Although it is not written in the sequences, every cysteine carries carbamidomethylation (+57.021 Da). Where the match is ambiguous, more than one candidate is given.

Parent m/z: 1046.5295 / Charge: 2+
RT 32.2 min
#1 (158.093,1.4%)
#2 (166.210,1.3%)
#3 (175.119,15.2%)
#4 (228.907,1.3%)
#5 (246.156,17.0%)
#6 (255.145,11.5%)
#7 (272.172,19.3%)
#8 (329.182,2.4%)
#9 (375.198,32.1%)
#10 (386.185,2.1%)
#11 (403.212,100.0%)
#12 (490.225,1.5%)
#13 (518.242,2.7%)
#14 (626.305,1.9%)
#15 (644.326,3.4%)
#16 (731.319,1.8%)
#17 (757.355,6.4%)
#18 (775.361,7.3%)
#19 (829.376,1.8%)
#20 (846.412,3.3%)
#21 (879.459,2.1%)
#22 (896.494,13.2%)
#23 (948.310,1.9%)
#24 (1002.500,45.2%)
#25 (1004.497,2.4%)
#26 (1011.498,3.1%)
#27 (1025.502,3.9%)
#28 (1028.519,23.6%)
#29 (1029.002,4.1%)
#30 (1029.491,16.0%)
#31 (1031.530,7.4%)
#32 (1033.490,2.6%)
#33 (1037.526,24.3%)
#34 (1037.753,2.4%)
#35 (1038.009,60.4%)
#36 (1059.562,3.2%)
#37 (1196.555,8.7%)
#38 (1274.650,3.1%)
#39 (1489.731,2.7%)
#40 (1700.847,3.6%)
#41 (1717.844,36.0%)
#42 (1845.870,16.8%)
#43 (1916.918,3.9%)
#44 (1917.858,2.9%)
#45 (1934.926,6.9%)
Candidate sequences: {"RLQQQLEYSQSQLDEAR": 0.99}
Share of listed intensity explained: 44% | Protein match: Nucleoprotein TPR/MLP1 domain-containing protein (SMACR_00642, A0A8S8ZY40) | Residues: 1245-1261 | Species: Sordaria macrospora
Fragment assignments: 175.12 (y1); 246.16 (y2); 375.20 (y3); 490.23 (y4); 1033.49 (y9); 1196.56 (y10); 896.49 (b7); 1059.56 (b8); 1274.65 (b10); 1489.73 (b12); 1717.84 (b14); 158.09 (y1-17); 775.36 (y13-17^2+); 879.46 (b7-17); 1037.53 (p-18^2+); 1038.01 (p-17^2+); 329.18 (int. SQL)

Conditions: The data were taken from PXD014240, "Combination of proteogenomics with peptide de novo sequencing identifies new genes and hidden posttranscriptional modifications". Origin (species): Sordaria macrospora. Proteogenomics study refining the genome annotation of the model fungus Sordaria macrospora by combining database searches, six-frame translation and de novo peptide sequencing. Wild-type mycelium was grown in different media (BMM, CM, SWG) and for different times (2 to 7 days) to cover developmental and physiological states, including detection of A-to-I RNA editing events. Cleavage enzyme: trypsin.